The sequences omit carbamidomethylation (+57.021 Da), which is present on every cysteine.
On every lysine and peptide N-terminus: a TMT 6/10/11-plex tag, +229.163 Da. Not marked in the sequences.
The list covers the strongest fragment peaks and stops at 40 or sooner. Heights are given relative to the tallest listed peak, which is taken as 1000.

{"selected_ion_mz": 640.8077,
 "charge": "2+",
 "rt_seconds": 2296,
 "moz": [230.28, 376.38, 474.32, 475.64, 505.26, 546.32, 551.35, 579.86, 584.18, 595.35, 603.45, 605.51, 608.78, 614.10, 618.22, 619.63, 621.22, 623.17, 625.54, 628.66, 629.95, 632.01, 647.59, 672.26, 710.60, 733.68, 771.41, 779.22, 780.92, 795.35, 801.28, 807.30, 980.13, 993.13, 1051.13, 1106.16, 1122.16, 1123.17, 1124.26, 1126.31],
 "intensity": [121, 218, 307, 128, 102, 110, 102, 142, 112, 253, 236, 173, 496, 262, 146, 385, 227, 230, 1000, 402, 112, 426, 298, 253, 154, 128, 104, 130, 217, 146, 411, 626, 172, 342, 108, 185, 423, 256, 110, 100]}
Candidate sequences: {"AGCCEWLR": 0.98}
PTMs: only the fixed ones | Precursor mass error: +0.3 ppm | Matched intensity: 20% | Backbone bonds with an ion: 3 of 7 | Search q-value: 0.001 | Protein match: Probable phospholipid-transporting ATPase IIA (ATP9A, O75110) | Protein positions: 22-29 | Organism: Homo sapiens
What each peak is: 474.32 y(3) | 632.01 precursor-H2O^2 | 779.22 a(5) | 807.30 b(5) | 980.13 y(7) | 993.13 b(6)

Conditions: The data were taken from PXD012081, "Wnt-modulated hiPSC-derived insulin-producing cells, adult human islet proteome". This sample is of Homo sapiens origin. Digestion: trypsin. Acquired on Orbitrap Fusion with CID. Low-resolution MS/MS; allow 0.5 m/z on fragment masses.